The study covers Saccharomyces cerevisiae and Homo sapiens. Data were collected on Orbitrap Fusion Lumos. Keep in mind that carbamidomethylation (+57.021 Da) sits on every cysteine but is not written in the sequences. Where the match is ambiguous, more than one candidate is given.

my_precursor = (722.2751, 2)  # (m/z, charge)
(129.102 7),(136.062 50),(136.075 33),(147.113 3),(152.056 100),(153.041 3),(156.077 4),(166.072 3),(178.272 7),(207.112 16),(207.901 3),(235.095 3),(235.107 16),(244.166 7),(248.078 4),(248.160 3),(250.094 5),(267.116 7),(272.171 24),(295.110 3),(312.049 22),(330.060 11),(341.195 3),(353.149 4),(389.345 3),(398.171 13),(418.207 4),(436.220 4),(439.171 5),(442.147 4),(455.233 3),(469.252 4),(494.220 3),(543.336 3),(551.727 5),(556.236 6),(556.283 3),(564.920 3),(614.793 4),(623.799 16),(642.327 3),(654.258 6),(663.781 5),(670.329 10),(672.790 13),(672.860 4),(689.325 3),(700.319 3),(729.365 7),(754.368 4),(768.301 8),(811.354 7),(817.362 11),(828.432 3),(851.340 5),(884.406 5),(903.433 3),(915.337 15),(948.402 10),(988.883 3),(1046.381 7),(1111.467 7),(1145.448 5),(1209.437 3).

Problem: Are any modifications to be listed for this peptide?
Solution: Yes, record oxidation on M5 and phosphorylation on S9.

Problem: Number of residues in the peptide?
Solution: A total of 11 residues.

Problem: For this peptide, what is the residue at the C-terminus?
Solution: Arginine (R)

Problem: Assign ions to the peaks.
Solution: imm(Y) at 136.075 | a2 at 207.112 | b2 at 235.107 | y2 at 272.171 | y3-H3PO4 at 341.195 | b3 at 398.171 | y3 at 439.171 | internal YMM[Oxidation] at 442.147 | y4-H3PO4 at 469.252 | y9-H3PO4++ at 556.236 | y5-H3PO4 at 556.283 | y5 at 654.258 | y6-H3PO4 at 670.329 | y6 at 768.301 | y7-H3PO4 at 817.362 | y7-CH4SO at 851.340 | y7 at 915.337 | y8-H3PO4 at 948.402 | y8 at 1046.381 | y9-H3PO4 at 1111.467 | y9-CH4SO at 1145.448 | y9 at 1209.437

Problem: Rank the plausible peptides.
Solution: YAYMM[Oxidation]NSQS[Phospho]PR
Probability correct: 99%